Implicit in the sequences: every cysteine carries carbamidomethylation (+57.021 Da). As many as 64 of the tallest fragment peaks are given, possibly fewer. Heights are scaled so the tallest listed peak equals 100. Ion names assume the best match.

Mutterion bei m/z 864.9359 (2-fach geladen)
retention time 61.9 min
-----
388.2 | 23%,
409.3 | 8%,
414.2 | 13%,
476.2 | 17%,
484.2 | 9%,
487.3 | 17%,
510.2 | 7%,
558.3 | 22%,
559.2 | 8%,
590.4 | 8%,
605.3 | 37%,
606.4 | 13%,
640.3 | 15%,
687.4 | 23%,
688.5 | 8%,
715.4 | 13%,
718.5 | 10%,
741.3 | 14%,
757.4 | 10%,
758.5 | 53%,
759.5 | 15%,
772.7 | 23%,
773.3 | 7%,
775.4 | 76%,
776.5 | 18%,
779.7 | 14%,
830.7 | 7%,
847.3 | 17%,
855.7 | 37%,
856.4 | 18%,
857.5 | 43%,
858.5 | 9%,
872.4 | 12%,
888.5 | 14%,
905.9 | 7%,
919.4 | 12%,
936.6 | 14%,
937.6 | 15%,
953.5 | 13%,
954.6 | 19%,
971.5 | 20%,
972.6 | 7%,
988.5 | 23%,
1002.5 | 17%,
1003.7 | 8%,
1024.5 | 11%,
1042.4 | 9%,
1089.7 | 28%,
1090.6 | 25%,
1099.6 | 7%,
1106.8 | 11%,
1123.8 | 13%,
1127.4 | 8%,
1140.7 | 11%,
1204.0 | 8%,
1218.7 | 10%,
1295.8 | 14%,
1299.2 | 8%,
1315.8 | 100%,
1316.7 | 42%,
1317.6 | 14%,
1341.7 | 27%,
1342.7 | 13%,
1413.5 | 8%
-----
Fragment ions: 388.2 y4, 487.3 y5, 558.3 y6, 687.4 y7, 758.5 y8, 857.5 y9, 988.5 y10, 1089.7 y11, 1218.7 y12, 1315.8 y13, 414.2 b4, 640.3 b6, 741.3 b7, 872.4 b8, 971.5 b9, 1341.7 b13, 953.5 b9-H2O, 1024.5 b10-H2O, 855.7 p-H2O^2, 559.2 y6 isotope, 688.5 y7 isotope, 759.5 y8 isotope, 858.5 y9 isotope, 972.6 b9 isotope, 1316.7 y13 isotope, 1342.7 b13 isotope
Best hit: AVNEPETMVAEAVAAAR
Estimated probability: 99%
Modifications: none
Formula: C72H121N21O26S
Mass error: +3.5 ppm
Share of listed intensity explained: 52%
Bonds covered: 10 of 16
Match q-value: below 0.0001
Organism: Cutibacterium granulosum

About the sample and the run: Material from Cutibacterium granulosum DSM 20700 was analysed. Cleaved with trypsin. Peptides were fragmented with CID and the spectra were recorded on Orbitrap Fusion Lumos. The fragment scans are low resolution (about ±0.5 m/z).